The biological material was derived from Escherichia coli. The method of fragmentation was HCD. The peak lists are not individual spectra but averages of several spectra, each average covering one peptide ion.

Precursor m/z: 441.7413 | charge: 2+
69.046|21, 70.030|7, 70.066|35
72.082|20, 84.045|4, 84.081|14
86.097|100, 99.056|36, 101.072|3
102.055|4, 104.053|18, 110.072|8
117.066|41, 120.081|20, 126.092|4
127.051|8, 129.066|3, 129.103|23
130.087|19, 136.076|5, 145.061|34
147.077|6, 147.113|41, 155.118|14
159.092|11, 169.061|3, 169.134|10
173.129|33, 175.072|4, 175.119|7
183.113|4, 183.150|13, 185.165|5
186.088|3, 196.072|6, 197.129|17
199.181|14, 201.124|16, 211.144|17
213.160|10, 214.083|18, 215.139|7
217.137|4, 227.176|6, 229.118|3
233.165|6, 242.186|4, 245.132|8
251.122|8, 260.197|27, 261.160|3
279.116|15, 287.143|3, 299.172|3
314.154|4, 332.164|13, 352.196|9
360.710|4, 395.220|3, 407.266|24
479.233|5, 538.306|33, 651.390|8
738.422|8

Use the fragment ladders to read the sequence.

The precursor at m/z 441.7413, charge 2+, has a neutral mass of 881.468 Da.

y ions read from the C-terminal end; the starting point is water plus a proton (19.018):
y1 147.113: +128.095 = K
y2 260.197: +113.084 = L/I
y3 407.266: +147.069 = F
y4 538.306: +131.040 = M
y5 651.390: +113.084 = L/I
y6 738.422: +87.032 = S
Delta mass, final y ion to intact peptide (MH+): 144.05 = possibly G + S (order not shown)

Reading, N- to C-terminus: {144.05}SLMFLK (unresolved stretches are given as masses). Read L as L or I.

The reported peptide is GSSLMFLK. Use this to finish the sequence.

Gap 144.05 -> GS (144.053)
The peptide's calculated mass is 881.468 Da.

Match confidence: 0.99
Assignments: 147.113 -> y1; 260.197 -> y2; 407.266 -> y3; 538.306 -> y4; 651.390 -> y5; 738.422 -> y6; 145.061 -> b2; 129.103 -> y1-H2O; 130.087 -> y1-NH3; 242.186 -> y2-H2O; 360.710 -> y6-H2O^2; 127.051 -> b2-H2O; 214.083 -> b3-H2O; 117.066 -> a2; 147.077 -> int(SS-CO); 173.129 -> int(SL-CO); 175.072 -> int(SS); 183.113 -> int(SL-H2O); 201.124 -> int(SL); 217.137 -> int(LM-CO); 233.165 -> int(FL-CO); 245.132 -> int(LM); 251.122 -> int(MF-CO); 261.160 -> int(FL); 279.116 -> int(MF); 314.154 -> int(SLM-H2O); 332.164 -> int(SLM); 479.233 -> int(SLMF); 84.081 -> imm. K-NH3; 86.097 -> imm. L/I; 104.053 -> imm. M; 120.081 -> imm. F